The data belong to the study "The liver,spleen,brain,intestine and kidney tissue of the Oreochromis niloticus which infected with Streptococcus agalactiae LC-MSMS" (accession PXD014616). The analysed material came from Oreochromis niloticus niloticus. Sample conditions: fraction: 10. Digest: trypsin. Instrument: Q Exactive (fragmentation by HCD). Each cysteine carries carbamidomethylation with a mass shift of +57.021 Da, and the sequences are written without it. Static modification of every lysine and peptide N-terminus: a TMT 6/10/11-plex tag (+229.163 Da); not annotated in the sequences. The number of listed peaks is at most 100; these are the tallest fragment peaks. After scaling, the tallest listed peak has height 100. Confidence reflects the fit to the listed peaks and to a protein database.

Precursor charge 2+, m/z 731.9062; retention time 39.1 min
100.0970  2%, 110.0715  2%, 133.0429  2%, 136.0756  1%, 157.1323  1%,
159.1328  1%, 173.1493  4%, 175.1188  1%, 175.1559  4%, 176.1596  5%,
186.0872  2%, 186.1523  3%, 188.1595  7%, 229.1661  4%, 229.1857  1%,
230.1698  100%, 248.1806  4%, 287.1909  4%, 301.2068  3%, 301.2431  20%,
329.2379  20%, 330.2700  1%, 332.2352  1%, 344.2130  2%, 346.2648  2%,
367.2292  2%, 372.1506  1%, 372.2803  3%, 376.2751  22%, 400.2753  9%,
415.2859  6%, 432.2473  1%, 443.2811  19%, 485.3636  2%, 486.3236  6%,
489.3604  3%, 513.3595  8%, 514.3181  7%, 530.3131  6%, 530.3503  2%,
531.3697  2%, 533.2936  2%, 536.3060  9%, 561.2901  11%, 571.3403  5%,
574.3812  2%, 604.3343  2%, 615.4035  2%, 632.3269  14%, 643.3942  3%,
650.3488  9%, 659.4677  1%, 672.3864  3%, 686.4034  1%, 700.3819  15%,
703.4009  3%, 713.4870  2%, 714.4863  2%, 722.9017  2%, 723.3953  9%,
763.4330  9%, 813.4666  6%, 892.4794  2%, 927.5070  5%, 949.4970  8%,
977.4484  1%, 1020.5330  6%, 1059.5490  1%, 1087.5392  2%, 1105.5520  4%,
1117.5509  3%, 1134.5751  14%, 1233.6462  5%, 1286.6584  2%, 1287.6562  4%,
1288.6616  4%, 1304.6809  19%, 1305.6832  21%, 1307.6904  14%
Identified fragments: y1 (376.2751); y2 (536.3060); y3 (650.3488); y4 (763.4330); y5 (892.4794); y6 (949.4970); y7 (1020.5330); y8 (1134.5751); b1 (329.2379); b2 (443.2811); b3 (514.3181); b4 (571.3403); b5 (700.3819); b6 (813.4666); b7 (927.5070); b8 (1087.5392); y8-NH3 (1117.5509); a1 (301.2431); a2 (415.2859); a3 (486.3236); a5 (672.3864); a8 (1059.5490); parent-H2O^2 (722.9017); parent-NH3^2 (723.3953); int. NAGE (372.1506); immonium C(cam) (133.0429); intact tag (230.1698)
Top hit: VNAGELNCK
Assignment confidence: high, 99%
Chemical formula: C56[13C]8H109N15[15N]2O19S; Intensity explained: 59%; Bonds covered: 8 of 8; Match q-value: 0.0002; Protein: inorganic diphosphatase (PPA1, A0A669F332); Organism: Oreochromis niloticus; Neutral mass: 1461.798 Da